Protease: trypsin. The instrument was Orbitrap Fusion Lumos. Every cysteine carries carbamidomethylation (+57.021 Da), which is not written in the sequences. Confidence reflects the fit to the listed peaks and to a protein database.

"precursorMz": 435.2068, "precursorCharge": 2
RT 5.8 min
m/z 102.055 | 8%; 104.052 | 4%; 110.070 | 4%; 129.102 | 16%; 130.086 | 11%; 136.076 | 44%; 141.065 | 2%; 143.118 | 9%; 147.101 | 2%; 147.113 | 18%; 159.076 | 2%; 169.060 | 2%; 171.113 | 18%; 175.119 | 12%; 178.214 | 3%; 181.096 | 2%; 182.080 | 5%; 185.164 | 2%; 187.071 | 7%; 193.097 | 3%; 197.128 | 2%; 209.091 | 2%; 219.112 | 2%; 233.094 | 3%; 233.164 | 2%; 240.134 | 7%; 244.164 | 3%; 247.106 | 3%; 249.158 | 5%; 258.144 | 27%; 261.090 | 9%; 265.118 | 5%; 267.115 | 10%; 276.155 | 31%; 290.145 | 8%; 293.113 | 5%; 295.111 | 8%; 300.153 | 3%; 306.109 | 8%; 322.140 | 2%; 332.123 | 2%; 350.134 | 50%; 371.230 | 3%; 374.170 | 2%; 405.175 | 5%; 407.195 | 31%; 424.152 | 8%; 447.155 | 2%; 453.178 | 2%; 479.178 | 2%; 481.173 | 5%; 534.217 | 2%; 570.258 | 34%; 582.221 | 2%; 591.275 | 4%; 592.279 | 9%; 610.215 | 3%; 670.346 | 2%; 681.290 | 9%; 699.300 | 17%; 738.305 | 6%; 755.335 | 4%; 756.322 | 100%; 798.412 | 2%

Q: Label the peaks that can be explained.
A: y1 +K = 147.113, y2 +E = 276.155, y3 +M = 407.195, y4 +Y = 570.258, y5 +E = 699.300, y6 +G = 756.322, b2 +LG = 171.113, b3 +E = 300.153, y1-H2O = 129.102, y1-NH3 = 130.086, y2-H2O = 258.144, y5-H2O = 681.290, y6-H2O = 738.305, a2 = 143.118, internal GE-CO = 159.076, internal GE-H2O = 169.060, internal GE = 187.071, internal ME-CO = 233.094, internal ME = 261.090, internal EY-CO = 265.118, internal YM-CO = 267.115, internal EY = 293.113, internal YM = 295.111, internal GEY-H2O = 332.123, internal GEY = 350.134, internal EYM = 424.152, internal GEYM = 481.173, immonium E = 102.055, immonium M = 104.052, immonium Y = 136.076

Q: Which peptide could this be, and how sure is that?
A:
#1 LGEYMEK	0.99

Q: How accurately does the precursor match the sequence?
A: -1.2 ppm, based on a calculated m/z of 435.2073.

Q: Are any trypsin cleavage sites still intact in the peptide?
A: No site was missed.

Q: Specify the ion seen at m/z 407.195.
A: The ion at m/z 407.195 is y3, corresponding to the last 3 residues (MEK), charge 1+.